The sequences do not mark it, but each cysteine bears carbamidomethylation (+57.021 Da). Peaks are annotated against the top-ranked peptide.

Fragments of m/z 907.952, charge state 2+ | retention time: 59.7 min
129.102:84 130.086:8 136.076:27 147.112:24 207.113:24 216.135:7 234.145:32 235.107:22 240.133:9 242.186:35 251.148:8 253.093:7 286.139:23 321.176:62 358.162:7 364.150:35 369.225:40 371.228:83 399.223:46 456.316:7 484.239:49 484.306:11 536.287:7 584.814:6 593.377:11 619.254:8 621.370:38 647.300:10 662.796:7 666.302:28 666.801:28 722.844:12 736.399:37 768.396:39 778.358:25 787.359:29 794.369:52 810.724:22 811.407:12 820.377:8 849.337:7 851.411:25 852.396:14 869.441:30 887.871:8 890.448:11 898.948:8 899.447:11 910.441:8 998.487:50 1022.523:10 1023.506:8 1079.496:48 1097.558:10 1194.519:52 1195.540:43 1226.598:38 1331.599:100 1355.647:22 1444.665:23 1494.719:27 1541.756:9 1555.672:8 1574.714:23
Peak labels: 147.112 y1 +K; 234.145 y2 +S; 321.176 y3 +S; 484.239 y4 +Y; 647.300 y5 +Y; 794.369 y6 +F; 1079.496 y9 +GLD; 1194.519 y10 +D; 1331.599 y11 +H; 666.302 y11 2+; 1444.665 y12 +I; 722.844 y12 2+; 787.359 y13 2+ +E; 851.411 y14 2+ +K; 242.186 b2 +IK; 371.228 b3 +E; 484.306 b4 +I; 621.370 b5 +H; 736.399 b6 +D; 1494.719 b12; 129.102 y1-H2O; 130.086 y1-NH3; 216.135 y2-H2O; 778.358 y13-H2O 2+; 456.316 a4; 593.377 a5; 898.948 prec-H2O 2+; 899.447 prec-NH3 2+; 251.148 IH internal; 253.093 HD internal; 286.139 DGL internal; 136.076 Imm-Y; 666.801 y11 2+ 13C
Peptide call: IKEIHDGLDFYYSSK, 0.99
Elemental formula: C84H123N19O26
Calculated mass: 1813.8887 Da
Explained intensity: 64%
Source protein: 60S ribosomal export protein NMD3 (NMD3, Q96D46)
Species: Homo sapiens
Neutral mass: 1813.889 Da
Order not fixed by the main ion series: G7-D9

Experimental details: Sampled organism(s): Homo sapiens. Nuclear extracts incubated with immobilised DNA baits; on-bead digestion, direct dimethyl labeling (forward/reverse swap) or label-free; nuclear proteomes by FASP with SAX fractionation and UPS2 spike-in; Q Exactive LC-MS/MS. Conditions of this sample: strain: K562; treatment: none (nuclear proteome); extract: nuclear extract, FASP digest; method: label-free, SAX fractionation; fraction: SAX pH 4. Protease: trypsin. The fragments were produced by HCD.